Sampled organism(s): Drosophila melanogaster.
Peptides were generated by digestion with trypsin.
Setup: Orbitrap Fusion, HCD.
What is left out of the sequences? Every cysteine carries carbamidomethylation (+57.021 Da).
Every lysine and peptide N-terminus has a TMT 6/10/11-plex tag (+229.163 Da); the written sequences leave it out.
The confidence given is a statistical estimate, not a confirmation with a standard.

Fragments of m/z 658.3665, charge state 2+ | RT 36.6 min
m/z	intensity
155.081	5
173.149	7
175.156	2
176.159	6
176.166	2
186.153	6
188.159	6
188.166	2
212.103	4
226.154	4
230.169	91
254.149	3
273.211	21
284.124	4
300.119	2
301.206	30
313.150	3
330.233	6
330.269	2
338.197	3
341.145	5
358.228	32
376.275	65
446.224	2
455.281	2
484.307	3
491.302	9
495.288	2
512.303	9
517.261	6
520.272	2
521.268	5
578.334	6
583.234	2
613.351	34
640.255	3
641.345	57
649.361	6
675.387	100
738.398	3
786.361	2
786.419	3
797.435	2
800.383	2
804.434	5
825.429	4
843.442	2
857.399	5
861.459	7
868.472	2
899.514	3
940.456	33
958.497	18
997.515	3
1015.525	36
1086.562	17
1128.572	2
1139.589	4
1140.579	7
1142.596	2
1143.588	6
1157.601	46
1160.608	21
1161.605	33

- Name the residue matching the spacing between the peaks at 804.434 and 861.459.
  The gap equals 57.025 and corresponds to glycine (G), which has a residue mass of 57.021.

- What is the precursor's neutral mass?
  In daltons, 1314.718, from (m/z − 1.00728) × 2.

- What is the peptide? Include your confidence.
  1. AGPGEPSDK - very high

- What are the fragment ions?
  {"376.275": "y1 +K", "491.302": "y2 +D", "578.334": "y3 +S", "675.387": "y4 +P", "338.197": "y4 2+", "804.434": "y5 +E", "861.459": "y6 +G", "958.497": "y7 +P", "1015.525": "y8 +G", "301.206": "b1 +A", "358.228": "b2 +G", "455.281": "b3 +P", "512.303": "b4 +G", "641.345": "b5 +E", "738.398": "b6 +P", "825.429": "b7 +S", "940.456": "b8 +D", "786.419": "y5-H2O", "843.442": "y6-H2O", "997.515": "y8-H2O", "273.211": "a1", "330.233": "a2", "484.307": "a4", "613.351": "a5", "797.435": "a7", "649.361": "precursor-H2O 2+", "155.081": "internal GP", "212.103": "internal GPG", "284.124": "internal PGE", "300.119": "internal PSD", "341.145": "internal GPGE", "583.234": "internal PGEPSD", "230.169": "cleaved tag"}

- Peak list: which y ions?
  y1, y2, y3, y4, y5, y6, y7 and y8.

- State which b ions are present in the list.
  b1, b2, b3, b4, b5, b6, b7 and b8.